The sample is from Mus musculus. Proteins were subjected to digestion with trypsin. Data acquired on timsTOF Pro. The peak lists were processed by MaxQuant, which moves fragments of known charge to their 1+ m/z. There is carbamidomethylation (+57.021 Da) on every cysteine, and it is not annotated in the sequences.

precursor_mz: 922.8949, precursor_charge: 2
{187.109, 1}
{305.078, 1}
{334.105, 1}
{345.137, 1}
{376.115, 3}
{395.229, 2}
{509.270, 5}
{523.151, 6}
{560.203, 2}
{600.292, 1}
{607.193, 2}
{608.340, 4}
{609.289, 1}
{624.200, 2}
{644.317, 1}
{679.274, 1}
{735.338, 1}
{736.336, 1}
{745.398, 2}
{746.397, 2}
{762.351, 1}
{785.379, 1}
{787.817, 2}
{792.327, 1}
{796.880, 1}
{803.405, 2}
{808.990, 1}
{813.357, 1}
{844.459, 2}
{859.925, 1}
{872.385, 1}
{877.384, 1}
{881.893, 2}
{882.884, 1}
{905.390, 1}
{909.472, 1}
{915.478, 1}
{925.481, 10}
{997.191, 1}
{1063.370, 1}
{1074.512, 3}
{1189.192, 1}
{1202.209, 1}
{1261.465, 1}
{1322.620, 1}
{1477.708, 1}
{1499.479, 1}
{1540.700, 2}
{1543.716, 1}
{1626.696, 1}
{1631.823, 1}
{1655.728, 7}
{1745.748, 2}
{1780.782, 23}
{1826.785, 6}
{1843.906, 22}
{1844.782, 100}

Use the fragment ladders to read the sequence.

Converting the precursor at m/z 922.8949 (2+) to neutral mass gives 1843.775 Da.

Reading from the C-terminal end, the y series starts at water plus a proton (19.018):
y? 395.229: +376.211 = a gap that this step does not resolve
y? 509.270: +114.041 = N
y? 608.340: +99.070 = V
y? 745.398: +137.058 = H
y? 844.459: +99.061 = V
y? 1074.512: +230.053 = tentatively D + D
y? 1322.620: +248.108 = maybe F + T; order not shown
y? 1540.700: +218.080 = maybe A + M(+15.99), or M + S; order not shown
y? 1655.728: +115.028 = D
Going from the last y ion to the whole peptide (MH+): 189.05 = M(+15.99) with the terminal +42.01

b series (read from the N-terminus; start 1.007, a proton):
b? 305.078: +304.071 = a gap that this step does not resolve
b? 376.115: +71.037 = A
b? 523.151: +147.036 = M(+15.99)
b? 624.200: +101.049 = T

From b 624.200, y 1074.512 and the neutral mass: 147.08 = F

Together the steps give [Acetyl]-M[Oxidation]DAM[Oxidation]TF(230.053 Da)VHVN(376.211 Da), with each open stretch written as its mass.

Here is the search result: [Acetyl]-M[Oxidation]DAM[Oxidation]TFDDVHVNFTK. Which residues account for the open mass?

- DD: calculated 230.054, observed 230.053
- FTK: calculated 376.211, observed 376.211
Calculated mass 1843.776 Da; observed 1843.775 Da.

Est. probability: 0.99
Assignments: 395.229 -> y3 | 509.270 -> y4 | 608.340 -> y5 | 745.398 -> y6 | 844.459 -> y7 | 1074.512 -> y9 | 1322.620 -> y11 | 735.338 -> y12(2+) | 1540.700 -> y13 | 1655.728 -> y14 | 305.078 -> b2 | 376.115 -> b3 | 523.151 -> b4 | 624.200 -> b5 | 762.351 -> y13-NH3(2+) | 560.203 -> b5-CH4SO | 1844.782 -> parent